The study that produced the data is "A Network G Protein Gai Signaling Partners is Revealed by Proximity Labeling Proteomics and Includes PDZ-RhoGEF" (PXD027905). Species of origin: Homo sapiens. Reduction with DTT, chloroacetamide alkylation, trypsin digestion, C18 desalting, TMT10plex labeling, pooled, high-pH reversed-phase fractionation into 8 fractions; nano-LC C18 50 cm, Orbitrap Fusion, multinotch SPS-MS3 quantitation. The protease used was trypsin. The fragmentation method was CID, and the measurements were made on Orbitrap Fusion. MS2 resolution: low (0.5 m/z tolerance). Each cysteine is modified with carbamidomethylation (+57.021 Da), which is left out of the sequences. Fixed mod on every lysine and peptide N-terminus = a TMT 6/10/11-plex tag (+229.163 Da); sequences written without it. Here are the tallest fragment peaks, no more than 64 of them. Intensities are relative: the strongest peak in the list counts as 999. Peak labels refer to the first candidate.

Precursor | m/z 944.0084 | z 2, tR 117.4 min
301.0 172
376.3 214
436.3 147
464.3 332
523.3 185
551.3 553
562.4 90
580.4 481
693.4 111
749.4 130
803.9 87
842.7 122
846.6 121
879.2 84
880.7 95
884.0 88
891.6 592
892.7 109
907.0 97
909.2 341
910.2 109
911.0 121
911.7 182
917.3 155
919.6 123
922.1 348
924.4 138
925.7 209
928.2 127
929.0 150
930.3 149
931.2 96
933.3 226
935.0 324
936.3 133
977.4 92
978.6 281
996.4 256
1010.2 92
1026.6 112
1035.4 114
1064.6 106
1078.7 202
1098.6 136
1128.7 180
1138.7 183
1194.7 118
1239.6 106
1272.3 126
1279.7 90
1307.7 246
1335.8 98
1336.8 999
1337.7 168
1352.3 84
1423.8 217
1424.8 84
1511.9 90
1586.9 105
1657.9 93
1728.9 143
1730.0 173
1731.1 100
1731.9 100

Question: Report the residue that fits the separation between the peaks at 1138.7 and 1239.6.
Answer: Taking the difference yields 100.9, in agreement with threonine (T), residue mass 101.0.

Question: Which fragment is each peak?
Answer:
y10 1336.8
y6 891.6
b3 551.3
y3 580.4
b2 464.3
precursor-H2O²⁺ 935.0
y7 978.6
b7 996.4
b10 1307.7
y11 1423.8
y1 376.3
a3 or y2 523.3
y8 1138.7
y10 iso1 1337.7
a2 436.3
b5 749.4
b9 1194.7
y4 693.4
y6 iso1 892.7
y9 1239.6
y12 1586.9
b12 1511.9
y3-H2O 562.4
y11 iso1 1424.8

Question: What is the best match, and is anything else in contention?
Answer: AYSPTCSPTLGFK [high, 99%]